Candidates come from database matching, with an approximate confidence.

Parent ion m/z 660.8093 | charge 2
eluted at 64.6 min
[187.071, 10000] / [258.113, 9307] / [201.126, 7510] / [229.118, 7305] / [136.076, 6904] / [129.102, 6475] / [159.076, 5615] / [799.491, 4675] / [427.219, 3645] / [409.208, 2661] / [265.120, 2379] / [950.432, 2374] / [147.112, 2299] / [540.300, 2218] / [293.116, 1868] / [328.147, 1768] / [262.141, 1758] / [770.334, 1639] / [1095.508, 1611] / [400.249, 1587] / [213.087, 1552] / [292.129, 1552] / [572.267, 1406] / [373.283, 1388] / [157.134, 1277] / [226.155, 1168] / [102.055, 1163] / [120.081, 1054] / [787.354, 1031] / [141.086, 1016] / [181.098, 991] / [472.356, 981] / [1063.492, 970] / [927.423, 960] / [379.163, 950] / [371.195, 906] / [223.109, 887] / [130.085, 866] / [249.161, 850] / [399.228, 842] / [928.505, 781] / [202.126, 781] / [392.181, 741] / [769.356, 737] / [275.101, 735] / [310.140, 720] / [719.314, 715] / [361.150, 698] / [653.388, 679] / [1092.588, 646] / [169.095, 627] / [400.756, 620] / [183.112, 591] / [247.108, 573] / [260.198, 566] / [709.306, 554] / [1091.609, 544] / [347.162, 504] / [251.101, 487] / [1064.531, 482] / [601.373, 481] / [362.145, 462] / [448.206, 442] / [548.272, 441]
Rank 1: DAALYQSYFDK (0.99)
Explained intensity: 51%
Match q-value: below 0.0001
Source protein: Peptidoglycan-N-acetylglucosamine deacetylase (pgdA, Q8DP63)
Neutral mass: 1319.604 Da
Order taken from the database: D1-A2, Q6-S7
Interpreted peaks: Imm-F 120.081; y(1)-H2O 129.102; y(1)-NH3 130.085; Imm-Y 136.076; y(1) 147.112; a(2) 159.076; b(2) 187.071; internal SY-CO 223.109; internal SY 251.101; b(3) 258.113; y(2) 262.141; internal YQ 292.129; internal YQS-H2O 361.150; b(4) 371.195; internal YQS 379.163; y(3)-NH3 392.181; y(3) 409.208; y(4) 572.267; y(6)-H2O 769.356; y(6)-NH3 770.334; y(6) 787.354; y(7) 950.432; y(8) 1063.492

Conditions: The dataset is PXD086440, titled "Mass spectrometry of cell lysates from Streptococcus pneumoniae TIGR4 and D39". Organisms in this study: Streptococcus pneumoniae TIGR4 and Streptococcus pneumoniae D39. Digestion of the proteins employed trypsin. The experiment used Q Exactive HF as its mass spectrometer.